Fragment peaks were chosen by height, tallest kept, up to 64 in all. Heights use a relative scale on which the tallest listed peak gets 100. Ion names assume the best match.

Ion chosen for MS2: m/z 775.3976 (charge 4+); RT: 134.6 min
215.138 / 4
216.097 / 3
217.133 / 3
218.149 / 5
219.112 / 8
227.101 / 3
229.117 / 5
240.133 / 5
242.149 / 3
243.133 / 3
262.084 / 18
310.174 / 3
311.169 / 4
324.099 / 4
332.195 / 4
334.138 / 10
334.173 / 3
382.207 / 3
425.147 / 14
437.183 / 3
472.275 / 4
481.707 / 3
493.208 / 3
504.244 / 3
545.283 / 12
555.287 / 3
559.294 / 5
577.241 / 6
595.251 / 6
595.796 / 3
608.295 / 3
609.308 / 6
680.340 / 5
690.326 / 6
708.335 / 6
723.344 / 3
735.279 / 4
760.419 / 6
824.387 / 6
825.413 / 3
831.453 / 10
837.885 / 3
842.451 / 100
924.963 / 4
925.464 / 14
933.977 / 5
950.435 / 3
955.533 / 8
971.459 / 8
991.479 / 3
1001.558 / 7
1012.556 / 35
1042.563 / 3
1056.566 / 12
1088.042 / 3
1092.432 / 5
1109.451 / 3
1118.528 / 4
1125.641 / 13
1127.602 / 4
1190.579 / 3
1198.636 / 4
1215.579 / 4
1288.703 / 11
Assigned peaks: 218.149 [y2] | 219.112 [b2] | 332.195 [b3] | 924.963 [y21-H2O²⁺] | 925.464 [y21-NH3²⁺] | 933.977 [y21²⁺] | 991.479 [b10] | 1056.566 [y11] | 1127.602 [y12] | 1198.636 [y13]
Match: AFLADPSAFAVAAPAAAAESAAAPAAAAAKEEAK, 0.60
Measured neutral mass: 3097.561 Da

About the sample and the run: Biological source: Sparus aurata. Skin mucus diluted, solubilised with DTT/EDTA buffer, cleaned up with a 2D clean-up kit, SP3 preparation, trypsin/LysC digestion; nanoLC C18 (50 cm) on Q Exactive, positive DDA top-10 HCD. The sample: material: skin mucus; treatment: hypoxia. Protein digestion was performed with trypsin. Acquired on Q Exactive.